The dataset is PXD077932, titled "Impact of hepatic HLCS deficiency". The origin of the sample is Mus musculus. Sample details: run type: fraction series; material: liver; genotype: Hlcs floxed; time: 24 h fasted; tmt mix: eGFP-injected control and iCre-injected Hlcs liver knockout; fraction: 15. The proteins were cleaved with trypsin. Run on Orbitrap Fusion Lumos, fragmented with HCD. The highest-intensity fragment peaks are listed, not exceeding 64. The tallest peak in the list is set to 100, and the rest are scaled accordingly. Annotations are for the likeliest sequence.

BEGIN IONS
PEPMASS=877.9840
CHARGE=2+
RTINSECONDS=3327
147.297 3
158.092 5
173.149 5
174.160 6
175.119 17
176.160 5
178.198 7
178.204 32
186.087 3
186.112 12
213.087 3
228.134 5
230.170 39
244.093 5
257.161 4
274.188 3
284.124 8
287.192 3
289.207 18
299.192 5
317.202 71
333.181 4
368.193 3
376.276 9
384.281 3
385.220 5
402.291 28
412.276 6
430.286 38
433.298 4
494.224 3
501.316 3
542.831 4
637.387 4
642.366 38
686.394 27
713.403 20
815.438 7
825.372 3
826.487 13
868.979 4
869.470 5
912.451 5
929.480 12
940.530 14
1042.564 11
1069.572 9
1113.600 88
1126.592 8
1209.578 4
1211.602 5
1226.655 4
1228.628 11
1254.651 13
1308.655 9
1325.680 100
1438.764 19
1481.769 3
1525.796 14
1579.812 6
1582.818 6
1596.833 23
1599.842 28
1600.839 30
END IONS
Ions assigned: 175.119 y1+, 274.188 y2+, 501.316 y4+, 686.394 y6+, 815.438 y7+, 929.480 y8+, 1042.564 y9+, 1113.600 y10+, 1228.628 y11+, 1325.680 y12+, 1438.764 y13+, 317.202 b1+, 430.286 b2+, 642.366 b4+, 713.403 b5+, 826.487 b6+, 940.530 b7+, 1069.572 b8+, 1126.592 b9+, 1254.651 b10+, 1481.769 b12+, 158.092 y1-NH3+, 257.161 y2-NH3+, 385.220 y3-NH3+, 912.451 y8-NH3+, 1211.602 y11-NH3+, 1308.655 y12-NH3+, 412.276 b2-H2O+, 289.207 a1+, 402.291 a2+, 1226.655 a10+, 868.979 precursor-H2O++, 869.470 precursor-NH3++, 186.087 int(GQ), 213.087 int(PD), 228.134 int(LN), 244.093 int(NE), 284.124 int(PDA), 230.170 intact tag
Putative peptide: (+229.16)-SLPDALNEGQVQVR (near certain, 99%)
Monoisotopic mass: 1753.9526 Da | Error: +0.5 ppm | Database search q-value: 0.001 | Protein: Prostaglandin reductase 2 (Ptgr2, Q8VDQ1) | Protein positions: 29-42